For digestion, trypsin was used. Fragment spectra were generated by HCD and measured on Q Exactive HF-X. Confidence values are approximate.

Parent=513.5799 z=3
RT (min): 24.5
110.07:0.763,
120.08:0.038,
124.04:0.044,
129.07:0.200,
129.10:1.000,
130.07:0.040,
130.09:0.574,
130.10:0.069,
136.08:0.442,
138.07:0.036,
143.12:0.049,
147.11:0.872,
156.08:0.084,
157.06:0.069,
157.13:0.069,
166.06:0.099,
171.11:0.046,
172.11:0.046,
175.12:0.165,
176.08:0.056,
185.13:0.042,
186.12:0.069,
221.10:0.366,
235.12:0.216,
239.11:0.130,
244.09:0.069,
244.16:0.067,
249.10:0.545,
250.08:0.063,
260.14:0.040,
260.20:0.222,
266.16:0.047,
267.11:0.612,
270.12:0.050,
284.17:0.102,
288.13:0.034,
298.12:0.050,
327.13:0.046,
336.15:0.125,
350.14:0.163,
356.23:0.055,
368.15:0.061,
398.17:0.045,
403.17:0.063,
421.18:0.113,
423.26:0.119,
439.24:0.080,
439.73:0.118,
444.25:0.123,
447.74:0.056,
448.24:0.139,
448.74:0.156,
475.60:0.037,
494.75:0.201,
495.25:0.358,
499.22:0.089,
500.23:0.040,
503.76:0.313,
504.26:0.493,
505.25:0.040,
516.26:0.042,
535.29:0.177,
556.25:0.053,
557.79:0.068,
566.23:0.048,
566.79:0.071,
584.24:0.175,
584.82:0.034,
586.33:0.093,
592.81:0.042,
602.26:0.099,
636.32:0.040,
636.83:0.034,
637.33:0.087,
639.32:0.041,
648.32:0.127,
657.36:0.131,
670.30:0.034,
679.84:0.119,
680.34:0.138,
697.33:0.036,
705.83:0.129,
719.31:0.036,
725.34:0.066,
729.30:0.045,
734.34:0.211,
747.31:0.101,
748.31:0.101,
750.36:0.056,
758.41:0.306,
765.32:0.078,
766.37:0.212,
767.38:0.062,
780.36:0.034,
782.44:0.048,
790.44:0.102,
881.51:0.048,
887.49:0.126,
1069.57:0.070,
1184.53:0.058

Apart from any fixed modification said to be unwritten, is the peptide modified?
The answer is no.

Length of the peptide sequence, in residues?
It has 13 residues.

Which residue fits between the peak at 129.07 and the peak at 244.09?
gap=115.02; residue=aspartate (D); residue mass=115.03

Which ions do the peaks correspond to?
{"147.11": "y1 +K", "284.17": "y2 +H", "516.26": "y8++", "566.79": "y9++ +T", "648.32": "y10++ +Y", "705.83": "y11++ +D", "734.34": "y12++ +G", "129.07": "b2 +AG", "244.09": "b3 +D", "129.10": "y1-H2O", "130.09": "y1-NH3", "266.16": "y2-H2O", "557.79": "y9-H2O++", "639.32": "y10-H2O++", "725.34": "y12-H2O++", "110.07": "H immonium", "136.08": "Y immonium", "130.10": "y1-H2O iso1"}

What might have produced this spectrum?
AGDYTYREGLEHK (secure)
Likely also present: EHTAYYIK (2+), giving y2 260.20, b2 267.11, b3 368.15, y3 423.26, b5 602.26, y5 657.36, y6 758.41, b6 765.32